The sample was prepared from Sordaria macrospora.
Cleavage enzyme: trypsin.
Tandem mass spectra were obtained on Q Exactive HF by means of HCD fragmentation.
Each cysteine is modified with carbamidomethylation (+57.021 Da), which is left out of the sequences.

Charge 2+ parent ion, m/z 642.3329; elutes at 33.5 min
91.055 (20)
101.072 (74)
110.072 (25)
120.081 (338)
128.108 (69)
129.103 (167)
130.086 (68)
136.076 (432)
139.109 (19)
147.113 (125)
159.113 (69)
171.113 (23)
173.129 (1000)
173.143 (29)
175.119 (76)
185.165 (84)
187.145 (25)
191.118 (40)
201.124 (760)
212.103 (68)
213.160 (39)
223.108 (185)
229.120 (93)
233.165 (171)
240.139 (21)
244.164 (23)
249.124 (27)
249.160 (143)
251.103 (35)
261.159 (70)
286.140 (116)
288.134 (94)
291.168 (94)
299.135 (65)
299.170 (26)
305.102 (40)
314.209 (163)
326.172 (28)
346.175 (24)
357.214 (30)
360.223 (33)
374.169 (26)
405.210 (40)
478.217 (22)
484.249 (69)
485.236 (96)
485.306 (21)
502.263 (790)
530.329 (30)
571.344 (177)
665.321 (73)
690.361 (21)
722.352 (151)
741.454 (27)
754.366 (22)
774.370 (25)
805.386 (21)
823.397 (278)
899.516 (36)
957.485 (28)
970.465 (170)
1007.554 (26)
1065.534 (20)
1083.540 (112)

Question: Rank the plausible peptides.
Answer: TVLFTGYPNSGK (confidence 0.99)

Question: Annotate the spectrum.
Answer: 120.08 (immonium F); 129.10 (y1-H2O+); 130.09 (y1-NH3+); 136.08 (immonium Y); 147.11 (y1+); 173.13 (a2+); 185.17 (internal-VL-CO); 201.12 (b2+); 212.10 (internal-PN); 213.16 (internal-VL); 233.17 (internal-LF-CO); 249.12 (internal-FT); 261.16 (internal-LF); 291.17 (y3+); 299.14 (internal-PNS); 314.21 (b3+); 405.21 (y4+); 484.25 (y5-H2O+); 485.24 (y5-NH3+); 502.26 (y5+); 665.32 (y6+); 722.35 (y7+); 805.39 (y8-H2O+); 823.40 (y8+); 970.47 (y9+); 1065.53 (y10-H2O+); 1083.54 (y10+)

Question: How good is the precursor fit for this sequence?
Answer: The theoretical m/z is 642.3352, which gives an error of -3.5 ppm.

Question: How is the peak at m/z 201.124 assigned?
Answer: mz=201.124; ion=b2+; description=the first 2 residues (TV), charge 1+

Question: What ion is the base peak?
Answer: The peak at m/z 173.129 is a2+: the first 2 residues (TV), charge 1+, minus CO.

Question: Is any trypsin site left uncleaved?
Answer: Zero.